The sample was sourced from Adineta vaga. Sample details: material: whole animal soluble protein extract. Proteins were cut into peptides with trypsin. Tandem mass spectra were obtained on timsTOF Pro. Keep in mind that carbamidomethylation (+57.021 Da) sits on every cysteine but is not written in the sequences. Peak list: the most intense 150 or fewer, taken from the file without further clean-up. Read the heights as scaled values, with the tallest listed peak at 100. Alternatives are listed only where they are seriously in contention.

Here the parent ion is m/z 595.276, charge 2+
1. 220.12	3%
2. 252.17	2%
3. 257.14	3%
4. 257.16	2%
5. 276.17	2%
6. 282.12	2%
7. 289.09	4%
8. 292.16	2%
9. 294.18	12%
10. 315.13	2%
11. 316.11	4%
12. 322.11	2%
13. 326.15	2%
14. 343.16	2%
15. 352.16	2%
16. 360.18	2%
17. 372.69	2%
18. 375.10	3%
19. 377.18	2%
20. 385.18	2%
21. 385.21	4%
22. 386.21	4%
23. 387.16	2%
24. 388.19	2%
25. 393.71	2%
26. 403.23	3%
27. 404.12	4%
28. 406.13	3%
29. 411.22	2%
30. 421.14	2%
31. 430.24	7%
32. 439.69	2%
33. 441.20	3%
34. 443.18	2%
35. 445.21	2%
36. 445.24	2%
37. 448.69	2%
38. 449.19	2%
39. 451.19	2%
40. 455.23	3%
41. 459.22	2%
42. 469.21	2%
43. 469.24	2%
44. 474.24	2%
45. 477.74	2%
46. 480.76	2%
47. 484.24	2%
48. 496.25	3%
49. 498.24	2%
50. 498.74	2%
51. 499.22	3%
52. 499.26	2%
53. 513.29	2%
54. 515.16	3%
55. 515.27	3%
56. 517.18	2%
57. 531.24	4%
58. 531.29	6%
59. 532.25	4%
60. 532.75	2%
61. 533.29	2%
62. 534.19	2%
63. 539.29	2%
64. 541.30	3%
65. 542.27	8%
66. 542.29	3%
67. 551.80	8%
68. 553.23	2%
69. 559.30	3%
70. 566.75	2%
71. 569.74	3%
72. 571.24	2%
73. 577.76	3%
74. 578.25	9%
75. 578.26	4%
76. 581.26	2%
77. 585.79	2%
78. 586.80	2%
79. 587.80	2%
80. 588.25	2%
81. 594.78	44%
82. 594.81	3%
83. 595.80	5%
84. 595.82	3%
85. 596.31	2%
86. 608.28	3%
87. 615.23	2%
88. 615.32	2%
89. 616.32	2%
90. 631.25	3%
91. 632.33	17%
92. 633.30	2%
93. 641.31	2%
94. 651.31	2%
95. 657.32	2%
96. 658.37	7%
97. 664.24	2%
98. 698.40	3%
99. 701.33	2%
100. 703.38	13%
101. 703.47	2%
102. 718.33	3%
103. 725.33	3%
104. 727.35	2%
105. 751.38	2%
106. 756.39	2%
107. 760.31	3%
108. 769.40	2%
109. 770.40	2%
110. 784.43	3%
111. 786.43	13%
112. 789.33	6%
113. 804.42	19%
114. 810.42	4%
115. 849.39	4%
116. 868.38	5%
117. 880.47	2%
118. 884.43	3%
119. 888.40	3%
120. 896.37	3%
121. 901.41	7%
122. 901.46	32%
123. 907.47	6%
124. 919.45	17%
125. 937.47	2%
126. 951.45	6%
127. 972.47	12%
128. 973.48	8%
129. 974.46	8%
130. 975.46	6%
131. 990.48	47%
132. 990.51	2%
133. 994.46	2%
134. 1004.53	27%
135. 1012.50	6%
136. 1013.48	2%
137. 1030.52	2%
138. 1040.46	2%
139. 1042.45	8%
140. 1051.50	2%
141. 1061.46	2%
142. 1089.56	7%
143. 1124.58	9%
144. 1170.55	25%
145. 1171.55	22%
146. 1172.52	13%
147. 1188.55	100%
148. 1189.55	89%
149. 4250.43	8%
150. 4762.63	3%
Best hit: CQDQVQHFK (confidence 99%)
Mods: only the fixed ones
Chemical formula: C50H76N16O16S
Calculated monoisotopic mass: 1188.5346 Da
Explained intensity: 23%
Bonds covered: 6 of 8
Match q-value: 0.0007
Precursor neutral mass: 1188.537 Da
Order taken from the database: Q6-H7, F8-K9
Annotation: 1189.55 (precursor), 901.46 (y_7), 786.43 (y_6), 294.18 (y_2), 542.27 (y_4-NH3), 658.37 (y_5), 1012.50 (y_8-NH3), 868.38 (a_7), 404.12 (b_3), 385.21 (y_6-NH3^2), 289.09 (b_2), 515.27 (y_8^2), 515.16 (b_4-NH3), 631.25 (b_5), 559.30 (y_4), 896.37 (b_7), 884.43 (y_7-NH3), 439.69 (b_7-H2O^2), 393.71 (y_6^2), 448.69 (b_7^2), 769.40 (y_6-NH3), 449.19 (b_7^2 isotope)